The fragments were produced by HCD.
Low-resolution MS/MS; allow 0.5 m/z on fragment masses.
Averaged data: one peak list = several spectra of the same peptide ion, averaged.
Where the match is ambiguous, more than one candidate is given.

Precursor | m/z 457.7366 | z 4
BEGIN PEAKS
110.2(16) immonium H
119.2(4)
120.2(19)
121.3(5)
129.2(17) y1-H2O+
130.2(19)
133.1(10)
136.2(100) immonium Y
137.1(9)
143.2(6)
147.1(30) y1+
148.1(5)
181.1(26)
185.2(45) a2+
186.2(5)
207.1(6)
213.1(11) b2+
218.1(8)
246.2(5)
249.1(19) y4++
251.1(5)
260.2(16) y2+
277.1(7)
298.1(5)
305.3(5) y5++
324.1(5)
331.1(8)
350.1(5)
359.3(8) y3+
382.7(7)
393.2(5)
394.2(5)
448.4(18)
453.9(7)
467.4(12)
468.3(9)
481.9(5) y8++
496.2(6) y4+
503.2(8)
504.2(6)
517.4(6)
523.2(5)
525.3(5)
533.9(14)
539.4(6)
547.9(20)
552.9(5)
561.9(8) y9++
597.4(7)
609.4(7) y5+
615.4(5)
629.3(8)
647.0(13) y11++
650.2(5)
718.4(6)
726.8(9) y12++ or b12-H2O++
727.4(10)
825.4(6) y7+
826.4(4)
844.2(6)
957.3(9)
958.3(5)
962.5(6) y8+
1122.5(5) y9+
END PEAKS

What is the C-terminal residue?
K, that is, lysine.

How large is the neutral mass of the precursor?
By the relation M = (m/z − 1.00728) × 4, M is 1826.917 Da.

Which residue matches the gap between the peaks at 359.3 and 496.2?
Taking the difference yields 136.9, in agreement with histidine (H), residue mass 137.1.

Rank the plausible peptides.
VLYC[Carbamidomethyl]GIC[Carbamidomethyl]HTDLHVIK
Certainty: 0.99
Competing matches: none

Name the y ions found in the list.
y1, y2, y3, y4, y5, y7, y8, y9 and y11.